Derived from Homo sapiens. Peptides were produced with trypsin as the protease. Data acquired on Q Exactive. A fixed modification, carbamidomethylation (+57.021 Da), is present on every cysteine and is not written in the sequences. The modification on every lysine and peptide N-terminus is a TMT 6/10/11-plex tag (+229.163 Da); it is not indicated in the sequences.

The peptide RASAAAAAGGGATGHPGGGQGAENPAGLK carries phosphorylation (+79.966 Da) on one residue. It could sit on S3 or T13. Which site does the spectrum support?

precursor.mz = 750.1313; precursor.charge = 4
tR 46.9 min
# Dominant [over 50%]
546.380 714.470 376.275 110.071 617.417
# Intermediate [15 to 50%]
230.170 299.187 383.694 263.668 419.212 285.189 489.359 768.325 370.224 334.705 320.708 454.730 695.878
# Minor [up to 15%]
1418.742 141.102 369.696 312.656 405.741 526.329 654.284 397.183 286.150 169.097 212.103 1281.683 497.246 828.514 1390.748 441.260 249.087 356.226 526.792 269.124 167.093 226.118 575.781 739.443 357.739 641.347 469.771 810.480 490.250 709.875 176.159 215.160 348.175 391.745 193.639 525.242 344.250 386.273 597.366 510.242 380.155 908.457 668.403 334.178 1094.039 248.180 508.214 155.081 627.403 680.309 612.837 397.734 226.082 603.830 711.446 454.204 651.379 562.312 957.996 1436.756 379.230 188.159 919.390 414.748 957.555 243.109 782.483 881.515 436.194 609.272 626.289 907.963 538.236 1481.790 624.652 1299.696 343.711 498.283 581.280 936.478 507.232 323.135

The peptide is RAS[Phospho]AAAAAGGGATGHPGGGQGAENPAGLK; the site is S3. Agreement with b5^2+ at 383.694, b6^2+ at 419.212 and b7^2+ at 454.730 is found for S3 but not for T13.

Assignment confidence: secure, 99%
Peaks accounted for: 376.275 [y1], 489.359 [y2], 546.380 [y3], 617.417 [y4], 714.470 [y5], 357.739 [y5^2+], 828.514 [y6], 957.555 [y7], 1481.790 [y14], 386.273 [b1], 193.639 [b1^2+], 312.656 [b3^2+], 348.175 [b4^2+], 383.694 [b5^2+], 419.212 [b6^2+], 908.457 [b7], 454.730 [b7^2+], 490.250 [b8^2+], 575.781 [b11^2+], 526.329 [b3-H3PO4], 263.668 [b3-H3PO4^2+], 597.366 [b4-H3PO4], 299.187 [b4-H3PO4^2+], 668.403 [b5-H3PO4], 334.705 [b5-H3PO4^2+], 739.443 [b6-H3PO4], 370.224 [b6-H3PO4^2+], 810.480 [b7-H3PO4], 405.741 [b7-H3PO4^2+], 881.515 [b8-H3PO4], 441.260 [b8-H3PO4^2+], 469.771 [b9-H3PO4^2+], 510.242 [b9-NH3^2+], 498.283 [b10-H3PO4^2+], 526.792 [b11-H3PO4^2+], 562.312 [b12-H3PO4^2+], 612.837 [b13-H3PO4^2+], 1281.683 [b14-H3PO4], 641.347 [b14-H3PO4^2+], 1418.742 [b15-H3PO4], 709.875 [b15-H3PO4^2+], 907.963 [b20-H3PO4^2+], 936.478 [b21-H3PO4^2+], 141.102 [int. PA-CO], 155.081 [int. PG], 169.097 [int. PA], 212.103 [int. NP], 226.118 [int. PAG], 243.109 [int. GGQ], 269.124 [int. PGGG], 397.183 [int. PGGGQ], 454.204 [int. PGGGQG], 110.071 [Imm-H], 230.170 [cleaved tag]